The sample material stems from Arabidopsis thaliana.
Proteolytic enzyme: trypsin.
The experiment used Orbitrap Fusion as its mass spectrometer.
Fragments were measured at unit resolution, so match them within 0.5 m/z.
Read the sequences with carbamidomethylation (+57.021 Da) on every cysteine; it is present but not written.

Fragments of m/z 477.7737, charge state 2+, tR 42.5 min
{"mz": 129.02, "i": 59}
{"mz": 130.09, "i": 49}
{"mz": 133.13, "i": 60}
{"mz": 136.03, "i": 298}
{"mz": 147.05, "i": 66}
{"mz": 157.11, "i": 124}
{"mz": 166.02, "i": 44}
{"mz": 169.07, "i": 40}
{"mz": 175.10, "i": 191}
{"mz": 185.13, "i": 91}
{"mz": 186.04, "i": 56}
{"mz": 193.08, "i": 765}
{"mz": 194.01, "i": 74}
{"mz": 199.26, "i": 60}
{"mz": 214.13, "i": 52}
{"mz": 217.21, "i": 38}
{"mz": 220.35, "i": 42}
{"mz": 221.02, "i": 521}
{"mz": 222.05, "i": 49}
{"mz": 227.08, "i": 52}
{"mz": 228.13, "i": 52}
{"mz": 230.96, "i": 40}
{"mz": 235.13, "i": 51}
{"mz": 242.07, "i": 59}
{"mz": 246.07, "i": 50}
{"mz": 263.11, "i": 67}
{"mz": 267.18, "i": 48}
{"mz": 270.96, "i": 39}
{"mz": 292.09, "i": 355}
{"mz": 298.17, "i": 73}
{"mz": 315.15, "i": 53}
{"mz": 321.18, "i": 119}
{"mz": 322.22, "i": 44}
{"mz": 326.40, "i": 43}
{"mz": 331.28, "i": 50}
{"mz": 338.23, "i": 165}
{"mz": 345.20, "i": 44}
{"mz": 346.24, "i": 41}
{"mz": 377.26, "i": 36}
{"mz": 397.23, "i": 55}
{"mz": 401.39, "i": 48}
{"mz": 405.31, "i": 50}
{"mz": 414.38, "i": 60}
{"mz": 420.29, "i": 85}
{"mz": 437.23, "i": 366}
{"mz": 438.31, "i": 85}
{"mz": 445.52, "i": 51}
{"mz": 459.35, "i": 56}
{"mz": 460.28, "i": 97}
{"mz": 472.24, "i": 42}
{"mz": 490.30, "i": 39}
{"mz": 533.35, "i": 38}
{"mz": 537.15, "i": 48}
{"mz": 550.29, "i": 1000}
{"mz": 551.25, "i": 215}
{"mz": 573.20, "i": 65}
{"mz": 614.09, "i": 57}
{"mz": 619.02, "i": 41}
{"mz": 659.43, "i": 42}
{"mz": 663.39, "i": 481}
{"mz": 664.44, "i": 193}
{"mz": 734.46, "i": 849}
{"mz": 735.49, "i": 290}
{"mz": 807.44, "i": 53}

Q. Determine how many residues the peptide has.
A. 8 residues long.

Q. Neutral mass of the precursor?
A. Evaluating 2 × (m/z − 1.00728) gives 953.533 Da.

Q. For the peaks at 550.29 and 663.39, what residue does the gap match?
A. Here the gap is 113.10, a match for leucine or isoleucine (L/I) with its residue mass of 113.08.

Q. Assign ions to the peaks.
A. 175.10 y1 +R; 338.23 y2 +Y; 437.23 y3 +V; 550.29 y4 +I; 663.39 y5 +I; 734.46 y6 +A; 221.02 b2 +GY; 292.09 b3 +A; 405.31 b4 +I; 157.11 y1-H2O; 321.18 y2-NH3; 420.29 y3-NH3; 533.35 y4-NH3; 193.08 a2; 490.30 a5; 136.03 imm(Y); 438.31 y3 M+1; 551.25 y4 M+1; 664.44 y5 M+1; 735.49 y6 M+1

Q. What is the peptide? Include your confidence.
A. GYAIIVYR (prob. 0.99)

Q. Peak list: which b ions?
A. b2, b3 and b4.

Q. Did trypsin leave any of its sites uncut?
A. Missed cleavages: none.

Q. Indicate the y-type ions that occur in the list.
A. y1, y2, y3, y4, y5 and y6.

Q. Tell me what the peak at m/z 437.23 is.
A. m/z 437.23 is identified as y3, representing the last 3 residues (VYR), charge 1+.